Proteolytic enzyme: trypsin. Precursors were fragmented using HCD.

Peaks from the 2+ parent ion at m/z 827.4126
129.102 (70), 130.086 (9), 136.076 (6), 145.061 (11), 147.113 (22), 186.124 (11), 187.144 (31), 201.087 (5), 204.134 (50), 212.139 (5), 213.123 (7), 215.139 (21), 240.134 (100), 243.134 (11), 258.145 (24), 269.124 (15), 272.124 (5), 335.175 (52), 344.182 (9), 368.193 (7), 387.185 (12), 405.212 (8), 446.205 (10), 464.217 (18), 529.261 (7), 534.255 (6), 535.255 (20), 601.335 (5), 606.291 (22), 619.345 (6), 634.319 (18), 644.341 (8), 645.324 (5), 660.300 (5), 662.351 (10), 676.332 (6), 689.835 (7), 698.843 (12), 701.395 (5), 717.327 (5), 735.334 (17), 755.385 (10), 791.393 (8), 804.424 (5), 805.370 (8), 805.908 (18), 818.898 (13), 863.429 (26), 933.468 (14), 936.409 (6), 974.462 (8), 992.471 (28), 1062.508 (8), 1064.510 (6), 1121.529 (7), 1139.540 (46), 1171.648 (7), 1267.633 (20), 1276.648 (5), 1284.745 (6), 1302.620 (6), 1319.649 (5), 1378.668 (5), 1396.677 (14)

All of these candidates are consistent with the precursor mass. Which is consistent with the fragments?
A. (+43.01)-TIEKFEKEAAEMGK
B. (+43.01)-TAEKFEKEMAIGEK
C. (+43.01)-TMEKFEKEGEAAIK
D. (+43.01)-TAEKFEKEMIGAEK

Candidate A.

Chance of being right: 0.99
Annotated peaks: 240.134 -> b2-H2O | 129.102 -> y1-H2O | 335.175 -> y3 | 204.134 -> y2 | 1139.540 -> y10 | 992.471 -> y9 | 863.429 -> y8 | 258.145 -> b2 | 606.291 -> y6 | 147.113 -> y1 | 215.139 -> internal-IE-CO | 1267.633 -> y11 | 535.255 -> y5 | 634.319 -> y11++ | 464.217 -> y4 | 735.334 -> y7 | 1396.677 -> y12 | 818.898 -> p-NH3++ | 698.843 -> y12++ | 387.185 -> b3 | 186.124 -> y2-H2O | 145.061 -> b1 | 243.134 -> internal-IE | 662.351 -> b5 | 755.385 -> y13++ | 446.205 -> y4-H2O | 130.086 -> y1-NH3 | 791.393 -> b6 | 644.341 -> b5-H2O | 405.212 -> internal-EKF | 974.462 -> y9-H2O | 1121.529 -> y10-H2O | 689.835 -> y12-H2O++ | 1302.620 -> b11-NH3 | 534.255 -> internal-EKFE | 645.324 -> b5-NH3 | 272.124 -> internal-EAA | 201.087 -> internal-EA | 1378.668 -> y12-H2O | 1319.649 -> b11 | 717.327 -> y7-H2O